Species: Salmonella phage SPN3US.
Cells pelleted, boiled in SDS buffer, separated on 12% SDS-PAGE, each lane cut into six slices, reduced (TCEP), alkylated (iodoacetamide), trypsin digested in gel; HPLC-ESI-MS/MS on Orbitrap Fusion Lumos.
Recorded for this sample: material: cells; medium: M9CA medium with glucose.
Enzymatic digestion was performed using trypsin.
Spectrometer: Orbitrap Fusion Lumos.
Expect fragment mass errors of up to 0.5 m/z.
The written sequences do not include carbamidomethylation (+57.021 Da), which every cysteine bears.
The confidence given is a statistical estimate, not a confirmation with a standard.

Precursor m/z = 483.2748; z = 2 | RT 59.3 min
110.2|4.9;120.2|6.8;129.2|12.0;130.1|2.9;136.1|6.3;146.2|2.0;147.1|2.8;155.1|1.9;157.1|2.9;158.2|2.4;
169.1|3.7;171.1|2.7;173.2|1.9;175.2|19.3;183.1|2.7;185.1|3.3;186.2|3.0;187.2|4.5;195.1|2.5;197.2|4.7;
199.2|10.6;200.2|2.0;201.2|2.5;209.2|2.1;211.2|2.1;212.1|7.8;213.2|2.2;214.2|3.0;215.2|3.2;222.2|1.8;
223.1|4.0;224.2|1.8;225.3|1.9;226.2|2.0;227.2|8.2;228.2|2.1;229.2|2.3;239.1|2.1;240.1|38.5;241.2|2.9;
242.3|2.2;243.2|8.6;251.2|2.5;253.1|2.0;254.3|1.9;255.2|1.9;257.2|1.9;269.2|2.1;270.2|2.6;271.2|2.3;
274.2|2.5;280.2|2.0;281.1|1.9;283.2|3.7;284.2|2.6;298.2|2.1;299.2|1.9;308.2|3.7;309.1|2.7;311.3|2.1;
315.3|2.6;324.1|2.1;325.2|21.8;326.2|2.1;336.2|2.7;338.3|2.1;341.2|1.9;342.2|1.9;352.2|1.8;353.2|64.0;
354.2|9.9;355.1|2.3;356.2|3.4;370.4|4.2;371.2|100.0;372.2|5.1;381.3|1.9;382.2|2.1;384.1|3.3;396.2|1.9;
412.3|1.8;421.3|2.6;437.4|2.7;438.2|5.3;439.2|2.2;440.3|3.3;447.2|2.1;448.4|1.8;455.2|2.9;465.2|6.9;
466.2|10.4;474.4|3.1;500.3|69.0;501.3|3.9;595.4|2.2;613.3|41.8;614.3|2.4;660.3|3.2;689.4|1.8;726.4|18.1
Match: [-17.0265]-QQLLEPVR
Chance of being right: 99%
Formula: C43H72N12O13 | Bonds covered: 6 of 7 | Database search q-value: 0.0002 | Protein match: Putative virion structural protein 8 (SPN3US_0081, G5DEH4) | Location: 104-111 | Species: Salmonella phage | Order not fixed by the main ion series: Q1-Q2
Annotation:
157.1 → y1-H2O
175.2 → y1
212.1 → a2
223.1 → b2-NH3
240.1 → b2
274.2 → y2
325.2 → a3
336.2 → b3-NH3
353.2 → b3
371.2 → y3
372.2 → y3 isotope
466.2 → b4
500.3 → y4
501.3 → y4 isotope
613.3 → y5
614.3 → y5 isotope
726.4 → y6